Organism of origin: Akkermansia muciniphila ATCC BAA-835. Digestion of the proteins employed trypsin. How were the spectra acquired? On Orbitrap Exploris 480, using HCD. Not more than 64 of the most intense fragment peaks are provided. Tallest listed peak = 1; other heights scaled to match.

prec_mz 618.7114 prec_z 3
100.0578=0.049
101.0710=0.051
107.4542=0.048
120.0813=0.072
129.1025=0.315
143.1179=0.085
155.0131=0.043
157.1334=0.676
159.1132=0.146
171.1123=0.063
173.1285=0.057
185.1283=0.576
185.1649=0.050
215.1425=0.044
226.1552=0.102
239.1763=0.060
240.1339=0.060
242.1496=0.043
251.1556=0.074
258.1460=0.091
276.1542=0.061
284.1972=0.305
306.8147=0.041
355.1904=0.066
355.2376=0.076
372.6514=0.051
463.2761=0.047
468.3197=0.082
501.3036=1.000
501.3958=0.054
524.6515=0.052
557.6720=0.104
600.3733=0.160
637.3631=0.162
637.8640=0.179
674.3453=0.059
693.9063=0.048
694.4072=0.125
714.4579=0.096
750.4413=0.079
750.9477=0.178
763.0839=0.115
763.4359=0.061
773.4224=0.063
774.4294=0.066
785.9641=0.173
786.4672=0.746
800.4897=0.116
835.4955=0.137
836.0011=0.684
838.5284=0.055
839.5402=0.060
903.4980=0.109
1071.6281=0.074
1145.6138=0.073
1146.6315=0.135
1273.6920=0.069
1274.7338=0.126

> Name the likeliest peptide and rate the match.
  ALVALIKELCSLVPKEK: 0.99

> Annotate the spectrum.
276.1542 y2; 501.3036 y4; 251.1556 y4^2; 600.3733 y5; 800.4897 y7; 903.4980 y8; 1145.6138 y10; 637.3631 y11^2; 693.9063 y12^2; 750.4413 y13^2; 785.9641 y14^2; 835.4955 y15^2; 185.1283 b2; 284.1972 b3; 355.2376 b4; 468.3197 b5; 129.1025 y1-H2O; 258.1460 y2-H2O; 242.1496 y4-H2O^2; 157.1334 a2; 143.1179 int. VA-CO; 171.1123 int. VA; 226.1552 int. PK; 637.8640 y11^2+i